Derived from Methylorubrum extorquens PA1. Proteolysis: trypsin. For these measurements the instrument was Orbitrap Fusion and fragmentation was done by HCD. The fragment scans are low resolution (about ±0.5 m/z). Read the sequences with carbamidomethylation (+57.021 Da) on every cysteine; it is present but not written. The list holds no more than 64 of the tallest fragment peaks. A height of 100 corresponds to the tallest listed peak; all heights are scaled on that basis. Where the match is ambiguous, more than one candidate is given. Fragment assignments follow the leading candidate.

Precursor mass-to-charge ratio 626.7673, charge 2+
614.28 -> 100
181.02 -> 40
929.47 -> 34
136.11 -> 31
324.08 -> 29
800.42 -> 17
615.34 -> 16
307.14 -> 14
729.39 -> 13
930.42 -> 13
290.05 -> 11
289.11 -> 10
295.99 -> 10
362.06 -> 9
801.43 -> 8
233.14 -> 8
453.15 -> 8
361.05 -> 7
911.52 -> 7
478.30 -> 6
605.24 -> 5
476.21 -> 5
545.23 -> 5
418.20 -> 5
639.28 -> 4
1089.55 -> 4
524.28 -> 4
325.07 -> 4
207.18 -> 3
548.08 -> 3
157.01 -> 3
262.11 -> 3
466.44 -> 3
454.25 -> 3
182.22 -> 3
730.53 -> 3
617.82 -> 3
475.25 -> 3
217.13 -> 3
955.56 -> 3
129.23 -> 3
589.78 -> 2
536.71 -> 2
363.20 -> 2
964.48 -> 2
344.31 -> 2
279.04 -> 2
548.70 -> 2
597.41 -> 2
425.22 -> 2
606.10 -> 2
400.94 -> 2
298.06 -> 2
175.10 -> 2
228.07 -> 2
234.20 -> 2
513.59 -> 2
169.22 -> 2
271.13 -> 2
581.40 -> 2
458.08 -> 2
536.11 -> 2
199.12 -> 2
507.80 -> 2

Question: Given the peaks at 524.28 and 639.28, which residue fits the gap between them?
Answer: Subtraction gives 115.00, which matches the residue mass of aspartate (D) (115.03).

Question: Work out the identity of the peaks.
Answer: 175.10 [y1] | 271.13 [y3-H2O] | 289.11 [y3] | 295.99 [a2] | 324.08 [b2] | 418.20 [y4] | 425.22 [a3] | 453.15 [b3] | 454.25 [b3 iso1] | 524.28 [b4] | 545.23 [y10++] | 614.28 [y6] | 615.34 [y6 iso1] | 617.82 [parent-H2O++] | 639.28 [b5] | 729.39 [y7] | 730.53 [y7 iso1] | 800.42 [y8] | 801.43 [y8 iso1] | 911.52 [y9-H2O] | 929.47 [y9] | 930.42 [y9 iso1] | 964.48 [b8] | 1089.55 [y10]

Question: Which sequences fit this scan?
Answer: YCEADPVEGGR
Reliability: 99%

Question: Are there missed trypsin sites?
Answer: Zero missed sites.